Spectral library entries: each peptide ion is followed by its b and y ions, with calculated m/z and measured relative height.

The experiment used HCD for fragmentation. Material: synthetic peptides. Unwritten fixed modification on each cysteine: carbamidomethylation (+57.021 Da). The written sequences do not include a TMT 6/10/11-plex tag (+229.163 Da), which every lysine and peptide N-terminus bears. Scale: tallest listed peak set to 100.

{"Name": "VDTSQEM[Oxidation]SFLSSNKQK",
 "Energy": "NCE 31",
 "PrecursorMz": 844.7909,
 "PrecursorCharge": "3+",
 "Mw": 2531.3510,
 "masses": [329.239, 376.276, 444.266, 488.321, 504.334, 531.837, 545.313, 575.353, 631.895, 705.429, 748.945, 760.404, 822.463, 889.446, 951.014, 975.635, 994.530, 1015.019, 1045.054, 1062.667, 1079.049, 1102.567, 1149.699, 1262.783],
 "heights": [43, 71, 100, 14, 29, 43, 29, 57, 29, 43, 43, 43, 43, 43, 14, 14, 14, 14, 71, 29, 29, 43, 71, 29],
 "label": ["b1", "y1", "b2", "y4^2", "y2", "y5^2", "b3", "y6^2", "y7^2", "y8^2", "y9^2", "b5", "y10^2", "b6", "y12^2", "y4", "y13^2", "b14^2", "y14^2", "y5", "b15^2", "y15^2", "y6", "y7"]}

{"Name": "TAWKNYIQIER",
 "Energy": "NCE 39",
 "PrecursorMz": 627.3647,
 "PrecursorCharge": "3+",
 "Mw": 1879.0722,
 "masses": [175.119, 304.162, 331.218, 402.255, 417.246, 473.300, 530.321, 545.304, 588.334, 611.853, 646.880, 658.388, 668.395, 732.424, 739.919, 775.438, 788.966, 821.452, 853.488, 935.495],
 "heights": [100, 7, 21, 20, 7, 23, 55, 11, 12, 81, 11, 12, 54, 77, 19, 30, 13, 11, 48, 15],
 "label": ["y1", "y2", "b1", "b2", "y3", "b4^2", "b5^2", "y4", "b3", "b6^2", "y8^2", "y5", "b7^2", "b8^2", "y9^2", "y10^2", "b9^2", "y6", "b10^2", "y7"]}

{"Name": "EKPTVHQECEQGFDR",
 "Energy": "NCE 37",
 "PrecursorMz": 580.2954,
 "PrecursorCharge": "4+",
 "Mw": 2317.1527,
 "masses": [175.119, 290.146, 358.739, 359.213, 384.238, 426.924, 457.789, 469.938, 494.236, 507.323, 523.282, 566.296, 575.853, 622.294, 639.882, 653.267, 704.403, 715.354, 751.337, 911.368, 914.571, 1013.640, 1040.410, 1168.469],
 "heights": [52, 4, 8, 4, 12, 33, 41, 27, 30, 100, 8, 12, 68, 24, 11, 3, 8, 9, 17, 37, 4, 7, 27, 9],
 "label": ["y1", "y2", "b2^2", "b1", "b6^3", "b7^3", "b4^2", "b8^3", "y4", "b5^2", "b9^3", "b10^3", "b6^2", "y5", "b7^2", "y10^2", "b8^2", "b14^3", "y6", "y7", "b4", "b5", "y8", "y9"]}

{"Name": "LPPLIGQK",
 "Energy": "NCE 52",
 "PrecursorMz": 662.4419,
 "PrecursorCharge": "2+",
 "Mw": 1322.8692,
 "masses": [343.254, 376.276, 440.307, 491.318, 504.334, 561.356, 650.444, 674.440, 787.524, 884.577, 981.629],
 "heights": [86, 82, 10, 1, 22, 100, 2, 45, 15, 15, 5],
 "label": ["b1", "y1", "b2", "y7^2", "y2", "y3", "b4", "y4", "y5", "y6", "y7"]}

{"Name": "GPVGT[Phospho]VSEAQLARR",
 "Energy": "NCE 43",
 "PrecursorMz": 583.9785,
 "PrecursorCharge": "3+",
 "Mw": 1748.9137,
 "masses": [175.119, 258.174, 287.192, 322.204, 331.220, 357.722, 384.244, 402.257, 422.243, 465.759, 483.313, 515.294, 540.334, 643.400, 714.437, 843.480, 930.512],
 "heights": [100, 6, 54, 7, 5, 39, 13, 9, 6, 10, 72, 8, 59, 7, 10, 3, 8],
 "label": ["y1", "y4^2", "b1", "y5^2", "y2", "y6^2", "b2", "y3", "y7^2", "y8^2", "b3", "y9^2", "b4", "y5", "y6", "y7", "y8"]}

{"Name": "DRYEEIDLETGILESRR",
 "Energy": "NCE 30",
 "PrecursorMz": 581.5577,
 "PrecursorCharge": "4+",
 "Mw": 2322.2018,
 "masses": [175.119, 209.630, 251.153, 274.151, 330.693, 345.197, 397.206, 415.746, 418.252, 461.727, 466.270, 518.269, 530.791, 547.295, 575.783, 587.333, 632.325, 644.846, 660.379, 696.846, 701.388, 717.037, 747.370, 765.910, 775.880, 832.422, 911.963, 953.486],
 "heights": [38, 46, 12, 4, 21, 8, 17, 8, 8, 21, 58, 8, 12, 17, 100, 62, 29, 42, 17, 54, 21, 29, 8, 12, 58, 17, 4, 4],
 "label": ["y1", "y3^2", "b2^2", "y4^2", "y5^2", "b1", "b4^2", "y7^2", "y3", "b5^2", "y8^2", "b6^2", "y9^2", "y4", "b7^2", "y10^2", "b8^2", "y11^2", "y5", "b9^2", "y12^2", "b16^3", "b10^2", "y13^2", "b11^2", "b12^2", "y15^2", "b14^2"]}

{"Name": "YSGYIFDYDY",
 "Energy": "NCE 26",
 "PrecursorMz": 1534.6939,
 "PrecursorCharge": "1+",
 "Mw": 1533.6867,
 "masses": [393.234, 480.266, 537.287, 700.350, 813.434, 960.503, 1075.530, 1142.468, 1238.593, 1353.620],
 "heights": [10, 10, 5, 34, 49, 29, 100, 2, 28, 68],
 "label": ["b1", "b2", "b3", "b4", "b5", "b6", "b7", "y9", "b8", "b9"]}

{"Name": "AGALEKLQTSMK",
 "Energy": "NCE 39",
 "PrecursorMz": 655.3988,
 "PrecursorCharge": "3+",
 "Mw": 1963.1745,
 "masses": [301.207, 358.229, 376.276, 429.266, 507.316, 514.829, 542.350, 571.371, 594.348, 635.400, 647.402, 671.393, 685.924, 695.396, 711.923, 729.440, 803.984, 823.455, 936.539],
 "heights": [40, 32, 100, 78, 25, 31, 46, 17, 36, 21, 14, 47, 15, 51, 8, 10, 16, 29, 30],
 "label": ["b1", "b2", "y1", "b3", "y2", "b6^2", "b4", "b7^2", "y3", "b8^2", "y7^2", "b5", "b9^2", "y4", "y8^2", "b10^2", "y10^2", "y5", "y6"]}

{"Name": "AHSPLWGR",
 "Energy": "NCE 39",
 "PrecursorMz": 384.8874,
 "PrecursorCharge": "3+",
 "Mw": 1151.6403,
 "masses": [175.119, 219.637, 232.140, 263.153, 301.207, 311.679, 314.682, 418.220, 438.266, 525.298, 531.304, 628.357, 715.389],
 "heights": [43, 37, 21, 12, 100, 4, 2, 63, 45, 14, 43, 21, 2],
 "label": ["y1", "b2^2", "y2", "b3^2", "b1", "b4^2", "y5^2", "y3", "b2", "b3", "y4", "y5", "y6"]}

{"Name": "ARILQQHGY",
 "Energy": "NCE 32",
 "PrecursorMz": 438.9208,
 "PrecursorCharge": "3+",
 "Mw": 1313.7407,
 "masses": [182.081, 229.158, 239.103, 301.207, 342.242, 376.162, 406.271, 457.308, 470.301, 538.830, 567.341, 632.279, 683.477, 745.363, 811.535, 939.594],
 "heights": [20, 3, 18, 2, 3, 7, 21, 5, 100, 15, 9, 1, 2, 1, 10, 15],
 "label": ["y1", "b2^2", "y2", "b1", "b4^2", "y3", "b5^2", "b2", "b6^2", "b7^2", "b8^2", "y5", "b4", "y6", "b5", "b6"]}